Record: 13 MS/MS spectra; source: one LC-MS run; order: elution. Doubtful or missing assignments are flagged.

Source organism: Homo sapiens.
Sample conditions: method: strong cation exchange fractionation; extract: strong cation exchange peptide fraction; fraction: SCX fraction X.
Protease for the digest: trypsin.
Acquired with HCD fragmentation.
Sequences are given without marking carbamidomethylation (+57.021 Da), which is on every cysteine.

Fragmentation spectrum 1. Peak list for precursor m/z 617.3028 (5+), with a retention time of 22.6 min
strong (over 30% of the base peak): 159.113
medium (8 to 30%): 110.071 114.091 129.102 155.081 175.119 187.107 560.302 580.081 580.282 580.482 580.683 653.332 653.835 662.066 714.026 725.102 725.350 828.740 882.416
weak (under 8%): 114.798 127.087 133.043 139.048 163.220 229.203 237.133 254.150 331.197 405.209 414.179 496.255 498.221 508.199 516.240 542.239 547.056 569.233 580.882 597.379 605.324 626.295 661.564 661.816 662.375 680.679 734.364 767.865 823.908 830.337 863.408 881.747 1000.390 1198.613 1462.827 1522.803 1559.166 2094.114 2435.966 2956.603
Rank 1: SVPGVCGASQTHQKPQN(+0.98)GEKKEESLTER [moderate, 75%]; alternatively SVPGVCGASQTHQKPQ(+0.98)NGEKKEESLTER [very low, 5%]; alternatively something else [very low, 20%]
Too few site-determining ions to place the modification firmly.
Fragment annotation for the first candidate: 110.071 (H immonium); 133.043 (C(cam) immonium); 159.113 (a2); 175.119 (y1); 187.107 (b2); 254.150 (int VPG); 405.209 (y3); 414.179 (int PGVC); 496.255 (y8^2); 542.239 (int PGVCGA); 560.302 (y9^2); 580.081 (y26^5); 580.282 (y26^5 iso1); 580.482 (y26^5 iso2); 580.683 (y26^5 iso3); 605.324 (y5); 653.332 (y11^2); 653.835 (y11^2 iso1); 714.026 (y18^3); 734.364 (y6); 767.865 (b15^2); 863.408 (y7); 881.747 (y23^3)

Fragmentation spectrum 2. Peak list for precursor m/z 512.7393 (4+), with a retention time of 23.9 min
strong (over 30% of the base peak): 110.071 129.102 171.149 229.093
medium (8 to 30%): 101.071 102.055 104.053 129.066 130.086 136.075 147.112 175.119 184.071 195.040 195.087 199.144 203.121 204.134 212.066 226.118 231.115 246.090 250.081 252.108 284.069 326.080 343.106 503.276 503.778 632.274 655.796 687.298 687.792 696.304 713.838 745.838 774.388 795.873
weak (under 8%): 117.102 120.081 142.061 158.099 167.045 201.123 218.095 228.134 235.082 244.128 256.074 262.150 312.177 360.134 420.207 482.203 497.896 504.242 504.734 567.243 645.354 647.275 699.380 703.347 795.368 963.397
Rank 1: NNMVVVQGDKHQMM(+15.99)SEGK [high, 90%]; alternatively NNMVVVQGDKHQM(+15.99)MSEGK [very low, 5%]
Too few site-determining ions to place the modification firmly.
PTMs: oxidation on M14
Precursor mass error: -0.2 ppm
Bonds covered: 11 of 17
Order not shown by the fragments: G8-K10, H11-M13, S15-E16
Fragment annotation for the first candidate: 101.071 (Q immonium); 102.055 (E immonium); 104.053 (M immonium); 110.071 (H immonium); 129.102 (y1-18); 130.086 (y1-17); 147.112 (y1); 204.134 (y2); 212.066 (b2-17); 229.093 (b2); 343.106 (b3-17); 360.134 (b3); 420.207 (y4); 482.203 (y8^2); 567.243 (y5); 632.274 (y11^2); 687.298 (y12-18^2); 687.792 (y12-17^2); 696.304 (y12^2); 713.838 (y13-64^2); 745.838 (y13^2); 795.368 (y14^2); 963.397 (y8)

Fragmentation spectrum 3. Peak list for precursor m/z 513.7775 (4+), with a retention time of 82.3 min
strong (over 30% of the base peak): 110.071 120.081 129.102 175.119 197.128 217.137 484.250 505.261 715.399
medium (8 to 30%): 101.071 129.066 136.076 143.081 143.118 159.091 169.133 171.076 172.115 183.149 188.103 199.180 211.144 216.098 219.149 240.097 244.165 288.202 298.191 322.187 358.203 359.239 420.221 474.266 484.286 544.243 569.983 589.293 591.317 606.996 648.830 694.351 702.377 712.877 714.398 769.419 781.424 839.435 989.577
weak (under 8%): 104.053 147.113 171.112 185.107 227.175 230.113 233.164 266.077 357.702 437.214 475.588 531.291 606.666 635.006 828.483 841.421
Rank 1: NTQGILKDTQLHLDDAIR as its M+1 isotope [high, 90%]
PTMs: none
Bonds covered: 13 of 17
Order not shown by the fragments: N1-T2, G4-I5, T9-L11
Fragment annotation: 101.071 (Q immonium); 110.071 (H immonium); 175.119 (y1); 188.103 (a2); 216.098 (b2); 288.202 (y2); 359.239 (y3); 420.221 (y7^2); 474.266 (y4); 475.588 (y12^3); 569.983 (y15^3); 589.293 (y5); 591.317 (y10^2); 648.830 (y11^2); 702.377 (y6); 712.877 (y12^2); 769.419 (y13^2); 839.435 (y7)

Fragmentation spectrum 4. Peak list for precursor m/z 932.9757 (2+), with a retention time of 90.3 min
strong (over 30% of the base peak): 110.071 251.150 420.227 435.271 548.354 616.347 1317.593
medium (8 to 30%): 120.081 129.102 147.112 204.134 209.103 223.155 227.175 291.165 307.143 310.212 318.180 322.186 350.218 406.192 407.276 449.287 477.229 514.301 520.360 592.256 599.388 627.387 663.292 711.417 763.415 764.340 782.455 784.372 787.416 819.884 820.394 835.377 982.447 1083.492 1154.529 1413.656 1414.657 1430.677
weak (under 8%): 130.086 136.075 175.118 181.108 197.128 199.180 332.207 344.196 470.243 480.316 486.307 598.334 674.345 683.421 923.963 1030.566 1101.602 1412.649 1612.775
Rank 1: LLAHLYATFATADADSGK [very high, 99%]
PTMs: none
Precursor mass error: +0.1 ppm
Bonds covered: 16 of 17
Order not shown by the fragments: none
Fragment annotation: 110.071 (H immonium); 120.081 (F immonium); 129.102 (y1-18); 130.086 (y1-17); 136.075 (Y immonium); 147.112 (y1); 181.108 (int AH-28); 199.180 (a2); 204.134 (y2); 209.103 (int AH); 223.155 (int HL-28); 227.175 (b2); 251.150 (int HL); 291.165 (y3); 322.186 (int LAH); 406.192 (y4); 407.276 (a4); 435.271 (b4); 477.229 (y5); 520.360 (a5); 548.354 (b5); 592.256 (y6); 663.292 (y7); 683.421 (a6); 711.417 (b6); 764.340 (y8); 782.455 (b7); 784.372 (y15^2); 819.884 (y16^2); 835.377 (y9); 923.963 (precursor-18^2); 982.447 (y10); 1030.566 (b9); 1083.492 (y11); 1101.602 (b10); 1154.529 (y12); 1317.593 (y13); 1413.656 (y14-17); 1430.677 (y14)

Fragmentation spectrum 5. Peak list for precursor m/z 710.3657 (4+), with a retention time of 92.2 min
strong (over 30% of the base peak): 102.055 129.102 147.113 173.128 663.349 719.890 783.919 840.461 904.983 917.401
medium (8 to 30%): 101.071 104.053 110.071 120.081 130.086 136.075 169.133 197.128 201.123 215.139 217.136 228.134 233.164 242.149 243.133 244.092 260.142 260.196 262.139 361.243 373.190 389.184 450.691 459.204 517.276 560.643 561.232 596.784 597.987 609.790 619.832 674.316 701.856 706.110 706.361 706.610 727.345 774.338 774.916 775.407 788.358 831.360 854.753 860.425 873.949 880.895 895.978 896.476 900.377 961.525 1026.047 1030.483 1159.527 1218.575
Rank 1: KMEGDLNEIEIQLSHANRQAAETLK [very high, 99%]
PTMs: none
Precursor mass error: -0.2 ppm
Bonds covered: 15 of 24
Order not shown by the fragments: K1-M2, G4-D5, H15-E22
Fragment annotation: 101.071 (Q immonium); 102.055 (E immonium); 104.053 (M immonium); 110.071 (H immonium); 129.102 (y1-18); 130.086 (y1-17); 147.113 (y1); 173.128 (int LS-28); 197.128 (int TL-18); 201.123 (int LS); 215.139 (int TL); 228.134 (int LN); 242.149 (int IQ); 243.133 (int EI); 244.092 (int NE); 260.142 (b2); 260.196 (y2); 361.243 (y3); 389.184 (b3); 450.691 (b8-17^2); 459.204 (b8^2); 560.643 (y15^3); 561.232 (b5); 619.832 (y11^2); 663.349 (y12^2); 674.316 (b6); 706.110 (precursor-17^4); 706.361 (precursor-17^4 iso1); 706.610 (precursor-17^4 iso2); 719.890 (y13^2); 774.916 (y14-18^2); 775.407 (y14-17^2); 783.919 (y14^2); 788.358 (b7); 840.461 (y15^2); 860.425 (b23^3); 895.978 (y16-18^2); 896.476 (y16-17^2); 900.377 (b8-17); 904.983 (y16^2); 917.401 (b8); 961.525 (y17^2); 1026.047 (y18^2); 1030.483 (b9); 1159.527 (b10)

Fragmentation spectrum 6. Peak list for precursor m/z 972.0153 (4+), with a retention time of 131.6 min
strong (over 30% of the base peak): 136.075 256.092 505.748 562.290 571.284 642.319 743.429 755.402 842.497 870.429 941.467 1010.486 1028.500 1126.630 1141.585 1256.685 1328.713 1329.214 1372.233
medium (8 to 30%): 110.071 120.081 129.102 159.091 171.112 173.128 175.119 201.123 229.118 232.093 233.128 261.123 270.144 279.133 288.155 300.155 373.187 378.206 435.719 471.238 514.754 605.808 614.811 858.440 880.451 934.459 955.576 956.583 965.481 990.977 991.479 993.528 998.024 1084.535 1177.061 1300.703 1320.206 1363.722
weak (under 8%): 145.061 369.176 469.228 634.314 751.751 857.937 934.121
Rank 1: RGDEIALDASISGSPYPTITWIKDENVIVPEEIKK as its M+1 isotope [high, 90%]
PTMs: none
Bonds covered: 13 of 34
Order not shown by the fragments: R1-I5, G13-S14, P15-Y16, P17-V27, P30-K35
Fragment annotation: 129.102 (y1-18); 136.075 (Y immonium); 145.061 (int SG); 159.091 (W immonium); 173.128 (int SI-28); 201.123 (int SI); 229.118 (int LD); 232.093 (int SGS); 233.128 (int PY-28); 261.123 (int PY); 270.144 (int SIS-18); 288.155 (int SIS); 300.155 (int ALD); 378.206 (b7^2); 435.719 (b8^2); 469.228 (int PEEI); 471.238 (b9^2); 505.748 (b10-18^2); 514.754 (b10^2); 562.290 (b11-18^2); 571.284 (b5); 605.808 (b12-18^2); 614.811 (b12^2); 634.314 (b13-18^2); 642.319 (b6); 743.429 (y6); 755.402 (b7); 842.497 (y7); 870.429 (b8); 941.467 (b9); 955.576 (y8); 956.583 (y8 iso1); 1010.486 (b10-18); 1028.500 (b10); 1126.630 (y19^2); 1141.585 (b11); 1256.685 (y21^2); 1320.206 (y23-17^2); 1328.713 (y23^2); 1329.214 (y23^2 iso1); 1363.722 (y24-17^2); 1372.233 (y24^2)

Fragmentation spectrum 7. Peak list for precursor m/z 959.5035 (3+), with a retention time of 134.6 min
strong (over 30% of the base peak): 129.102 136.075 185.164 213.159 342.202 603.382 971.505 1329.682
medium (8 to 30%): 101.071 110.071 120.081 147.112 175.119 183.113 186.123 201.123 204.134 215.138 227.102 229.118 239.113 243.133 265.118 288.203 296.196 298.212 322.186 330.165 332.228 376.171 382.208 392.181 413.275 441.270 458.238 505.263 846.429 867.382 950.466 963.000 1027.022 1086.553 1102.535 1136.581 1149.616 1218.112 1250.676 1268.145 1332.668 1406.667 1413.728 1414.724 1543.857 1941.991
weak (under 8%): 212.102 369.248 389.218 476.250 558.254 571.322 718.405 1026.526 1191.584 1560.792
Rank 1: VLEVYTTQPGVQFYTGNFLDGTLKGK as its M+1 isotope [high, 90%]
PTMs: none
Bonds covered: 14 of 25
Order not shown by the fragments: V1-L2, T6-Q8, P9-Q12, G16-L19, G21-L23
Fragment annotation: 101.071 (Q immonium); 120.081 (F immonium); 129.102 (y1-18); 136.075 (Y immonium); 147.112 (y1); 185.164 (a2); 186.123 (y2-18); 201.123 (int EV-28); 204.134 (y2); 213.159 (b2); 215.138 (int TL); 229.118 (int EV); 243.133 (int LE); 265.118 (int YT); 332.228 (y3); 342.202 (b3); 382.208 (int QPGV); 392.181 (int EVY); 413.275 (a4); 441.270 (b4); 505.263 (int LEVY); 603.382 (y6); 718.405 (y7); 963.000 (y18-17^2); 971.505 (y18^2); 1026.526 (y19-18^2); 1027.022 (y19-17^2); 1136.581 (y21^2); 1149.616 (y11); 1218.112 (y22^2); 1250.676 (y12); 1413.728 (y13); 1414.724 (y13 iso1); 1560.792 (y14); 1941.991 (y18)

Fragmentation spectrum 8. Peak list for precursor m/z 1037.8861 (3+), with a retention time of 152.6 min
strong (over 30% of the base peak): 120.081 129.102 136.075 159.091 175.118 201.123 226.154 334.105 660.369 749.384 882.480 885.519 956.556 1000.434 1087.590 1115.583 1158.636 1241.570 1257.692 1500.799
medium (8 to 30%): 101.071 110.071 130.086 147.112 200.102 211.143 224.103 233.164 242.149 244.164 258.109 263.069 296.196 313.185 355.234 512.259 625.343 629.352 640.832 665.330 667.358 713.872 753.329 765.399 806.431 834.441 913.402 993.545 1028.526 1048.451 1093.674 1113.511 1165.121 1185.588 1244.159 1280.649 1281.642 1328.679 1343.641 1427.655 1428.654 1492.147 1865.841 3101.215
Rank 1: LFNHLSAVSESIQALGWVAMAPKPGPYVK as its M+1 isotope [moderate, 75%]; alternatively LFNHLSAVSESIQ(+0.98)ALGWVAMAPKPGPYVK [very low, 15%]
The 1 Da shift has two readings: isotope or deamidation.
Fragment annotation for the first candidate: 101.071 (Q immonium); 110.071 (H immonium); 120.081 (F immonium); 129.102 (y1-18); 130.086 (y1-17); 136.075 (Y immonium); 147.112 (y1); 159.091 (W immonium); 200.102 (int QA); 201.123 (int LS); 226.154 (int PK); 233.164 (a2); 242.149 (int IQ); 313.185 (int IQA); 512.259 (b4); 625.343 (b5); 629.352 (y12^2); 640.832 (b12-18^2); 660.369 (y6); 713.872 (b13^2); 749.384 (b14^2); 765.399 (b7-18); 834.441 (b16^2); 882.480 (b8); 885.519 (y8); 956.556 (y9); 1087.590 (y10); 1158.636 (y11); 1185.588 (b11); 1257.692 (y12); 1280.649 (b12-18); 1281.642 (b12-17); 1500.799 (y14)

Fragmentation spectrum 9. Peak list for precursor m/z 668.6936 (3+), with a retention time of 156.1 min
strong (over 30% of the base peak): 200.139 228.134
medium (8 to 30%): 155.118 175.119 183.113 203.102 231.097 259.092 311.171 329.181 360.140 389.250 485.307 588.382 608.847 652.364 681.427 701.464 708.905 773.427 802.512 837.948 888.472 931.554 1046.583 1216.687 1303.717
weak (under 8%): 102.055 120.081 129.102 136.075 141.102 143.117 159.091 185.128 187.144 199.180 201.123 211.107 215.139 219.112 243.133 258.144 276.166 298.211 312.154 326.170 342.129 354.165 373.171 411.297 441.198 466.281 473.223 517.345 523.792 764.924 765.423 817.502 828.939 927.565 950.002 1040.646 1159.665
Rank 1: NLTEELSGLDETIAKLTR as its M+1 isotope [high, 90%]
PTMs: none
Bonds covered: 16 of 17
Order not shown by the fragments: N1-L2
Fragment annotation: 102.055 (E immonium); 175.119 (y1); 183.113 (int LS-18); 185.128 (int IA); 187.144 (int LT-28); 200.139 (a2); 201.123 (int LS); 203.102 (int TE-28); 211.107 (b2-17); 215.139 (int LT); 228.134 (b2); 231.097 (int TE); 243.133 (int EL); 258.144 (int LSG); 259.092 (int EE); 276.166 (y2); 311.171 (b3-18); 312.154 (b3-17); 329.181 (b3); 342.129 (int TEE-18); 360.140 (int TEE); 373.171 (int SGLD); 389.250 (y3); 441.198 (b4-17); 466.281 (y8^2); 473.223 (int LTEE); 517.345 (y4); 523.792 (y9^2); 588.382 (y5); 608.847 (y11^2); 652.364 (y12^2); 701.464 (y6); 708.905 (y13^2); 773.427 (y14^2); 802.512 (y7); 828.939 (y15-18^2); 837.948 (y15^2); 888.472 (y16^2); 931.554 (y8); 1046.583 (y9); 1159.665 (y10); 1216.687 (y11); 1303.717 (y12)

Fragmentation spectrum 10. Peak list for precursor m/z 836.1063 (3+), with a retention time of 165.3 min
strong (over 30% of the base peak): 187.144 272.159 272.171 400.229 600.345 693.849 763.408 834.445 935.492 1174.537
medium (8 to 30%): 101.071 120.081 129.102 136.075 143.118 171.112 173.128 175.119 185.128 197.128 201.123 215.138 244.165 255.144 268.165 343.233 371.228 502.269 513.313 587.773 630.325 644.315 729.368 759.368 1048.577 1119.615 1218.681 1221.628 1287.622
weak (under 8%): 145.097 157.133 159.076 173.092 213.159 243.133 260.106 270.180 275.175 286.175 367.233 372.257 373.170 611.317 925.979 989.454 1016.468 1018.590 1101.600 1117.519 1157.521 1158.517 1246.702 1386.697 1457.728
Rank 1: TGLVMQETEQGLVALTAYSLQPR as its M+1 isotope [high, 90%]
PTMs: none
Bonds covered: 20 of 22
Order not shown by the fragments: T1-G2, T8-E9
Fragment annotation: 101.071 (Q immonium); 136.075 (Y immonium); 143.118 (int GL-28); 145.097 (int TA-28); 157.133 (int AL-28); 159.076 (b2); 171.112 (int GL); 173.092 (int TA); 173.128 (int SL-28); 175.119 (y1); 185.128 (int AL); 187.144 (int LT-28); 197.128 (int LT-18); 201.123 (int SL); 213.159 (int LV); 215.138 (int LT); 244.165 (a3); 255.144 (y2-17); 260.106 (int MQ); 268.165 (int ALT-18); 270.180 (int GLV); 272.159 (b3); 272.171 (y2); 286.175 (int ALT); 343.233 (a4); 371.228 (b4); 400.229 (y3); 502.269 (b5); 513.313 (y4); 600.345 (y5); 630.325 (b6); 759.368 (b7); 763.408 (y6); 834.445 (y7); 935.492 (y8); 989.454 (b9); 1048.577 (y9); 1101.600 (y10-18); 1117.519 (b10); 1119.615 (y10); 1157.521 (b11-17); 1158.517 (b11-17 iso1); 1174.537 (b11); 1218.681 (y11); 1287.622 (b12); 1386.697 (b13); 1457.728 (b14)

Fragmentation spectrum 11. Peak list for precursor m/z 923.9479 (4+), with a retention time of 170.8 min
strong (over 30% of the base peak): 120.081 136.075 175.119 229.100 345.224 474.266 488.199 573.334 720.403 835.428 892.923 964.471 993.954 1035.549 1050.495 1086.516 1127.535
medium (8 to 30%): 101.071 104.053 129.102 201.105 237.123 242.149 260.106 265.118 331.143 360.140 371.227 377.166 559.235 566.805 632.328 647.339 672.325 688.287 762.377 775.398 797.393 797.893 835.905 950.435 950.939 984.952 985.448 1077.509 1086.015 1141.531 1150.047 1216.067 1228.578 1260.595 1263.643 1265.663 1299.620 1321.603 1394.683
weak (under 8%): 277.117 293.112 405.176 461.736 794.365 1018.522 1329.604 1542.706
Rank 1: KIEFEQFLPMMQAISN(+0.98)NKDQATYEDFVEGLR [high, 90%]; alternatively KIEFEQFLPMMQAISNN(+0.98)KDQATYEDFVEGLR [very low, 10%]
Too few site-determining ions to place the modification firmly.
PTMs: deamidation on N16
Precursor mass error: +2.3 ppm
Bonds covered: 25 of 30
Order not shown by the fragments: K1-E3, F4-E5, D19-Q20, G29-L30
Fragment annotation for the first candidate: 101.071 (Q immonium); 104.053 (M immonium); 120.081 (F immonium); 136.075 (Y immonium); 175.119 (y1); 201.105 (int PM-28); 229.100 (int PM); 237.123 (int TY-28); 260.106 (int MQ); 265.118 (int TY); 277.117 (int EF); 293.112 (int YE); 331.143 (int MQA); 345.224 (y3); 360.140 (int PMM); 371.227 (b3); 405.176 (int FEQ); 461.736 (b7^2); 474.266 (y4); 488.199 (int PMMQ); 559.235 (int PMMQA); 566.805 (b9^2); 573.334 (y5); 632.328 (b10^2); 647.339 (b5); 720.403 (y6); 775.398 (b6); 797.393 (b13^2); 797.893 (b13^2 iso1); 835.428 (y7); 835.905 (y14^2); 892.923 (y15^2); 950.435 (y16^2); 950.939 (y16^2 iso1); 964.471 (y8); 984.952 (y17-18^2); 985.448 (y17-17^2); 993.954 (y17^2); 1018.522 (b8-17); 1035.549 (b8); 1050.495 (y18^2); 1077.509 (y19-17^2); 1086.015 (y19^2); 1086.516 (y19^2 iso1); 1127.535 (y9); 1141.531 (y20-17^2); 1150.047 (y20^2); 1228.578 (y10); 1263.643 (b10); 1299.620 (y11); 1329.604 (y23^2); 1394.683 (b11); 1542.706 (y13)

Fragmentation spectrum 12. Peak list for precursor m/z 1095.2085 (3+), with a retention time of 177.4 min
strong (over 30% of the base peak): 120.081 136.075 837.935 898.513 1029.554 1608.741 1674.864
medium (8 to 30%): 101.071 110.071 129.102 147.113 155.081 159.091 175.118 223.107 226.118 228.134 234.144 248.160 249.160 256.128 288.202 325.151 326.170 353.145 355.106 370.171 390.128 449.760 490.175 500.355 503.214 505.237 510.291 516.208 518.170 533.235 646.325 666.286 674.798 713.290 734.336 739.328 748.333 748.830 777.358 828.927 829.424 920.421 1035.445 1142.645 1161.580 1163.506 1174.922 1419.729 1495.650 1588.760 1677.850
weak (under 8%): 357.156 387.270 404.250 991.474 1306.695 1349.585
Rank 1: SYNFHTGLDQQGFIPGTNYLMPWDIVIR as its M+1 isotope [high, 90%]
PTMs: none
Bonds covered: 14 of 27
Order not shown by the fragments: S1-L8, Q11-G12, P15-T17, N18-Y19, P22-D24
Fragment annotation: 101.071 (Q immonium); 110.071 (H immonium); 120.081 (F immonium); 136.075 (Y immonium); 155.081 (int PG); 159.091 (W immonium); 175.118 (y1); 223.107 (a2); 256.128 (int PGT); 288.202 (y2); 370.171 (int PGTN); 387.270 (y3); 449.760 (y7^2); 500.355 (y4); 533.235 (int PGTNY); 666.286 (b12-17^2); 674.798 (b12^2); 739.328 (b13-18^2); 748.333 (b13^2); 748.830 (b13^2 iso1); 828.927 (y14-18^2); 829.424 (y14-17^2); 837.935 (y14^2); 898.513 (y7); 920.421 (b8); 1029.554 (y8); 1035.445 (b9); 1142.645 (y9); 1163.506 (b10); 1419.729 (y11); 1495.650 (b13); 1608.741 (b14); 1674.864 (y14)

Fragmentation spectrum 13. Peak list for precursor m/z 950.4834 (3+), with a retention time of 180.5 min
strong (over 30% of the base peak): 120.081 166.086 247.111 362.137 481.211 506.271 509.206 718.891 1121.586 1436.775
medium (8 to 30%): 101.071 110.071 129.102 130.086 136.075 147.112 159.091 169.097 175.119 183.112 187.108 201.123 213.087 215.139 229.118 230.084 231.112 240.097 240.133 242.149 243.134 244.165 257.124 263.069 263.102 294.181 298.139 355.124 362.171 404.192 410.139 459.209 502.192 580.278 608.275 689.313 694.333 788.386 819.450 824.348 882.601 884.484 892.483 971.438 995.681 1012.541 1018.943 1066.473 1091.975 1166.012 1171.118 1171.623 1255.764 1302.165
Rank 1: VM(+15.99)DFVTDLEFTVPDLVQGKEYLFK [high, 90%]
PTMs: oxidation on M2
Precursor mass error: +1.4 ppm
Bonds covered: 11 of 23
Order not shown by the fragments: V1-M2, T6-D7, L8-E9, F10-V12, P13-V16, G18-L22
Fragment annotation: 101.071 (Q immonium); 120.081 (F immonium); 129.102 (y1-18); 130.086 (y1-17); 136.075 (Y immonium); 147.112 (y1); 183.112 (b2-64); 201.123 (int VT); 213.087 (int PD); 215.139 (int LE-28); 229.118 (int DL); 243.134 (int LE); 247.111 (b2); 263.069 (int M(+15.99)D); 263.102 (int DF); 294.181 (y2); 298.139 (b3-64); 362.137 (b3); 362.171 (int DFV); 410.139 (int M(+15.99)DF); 459.209 (int TDLE); 481.211 (a4); 509.206 (b4); 580.278 (a5); 608.275 (b5); 718.891 (y12^2); 824.348 (b7); 884.484 (y7); 892.483 (y15^2); 1012.541 (y8); 1066.473 (b9); 1121.586 (y19^2); 1171.118 (y20^2); 1171.623 (y20^2 iso1); 1302.165 (y22^2); 1436.775 (y12)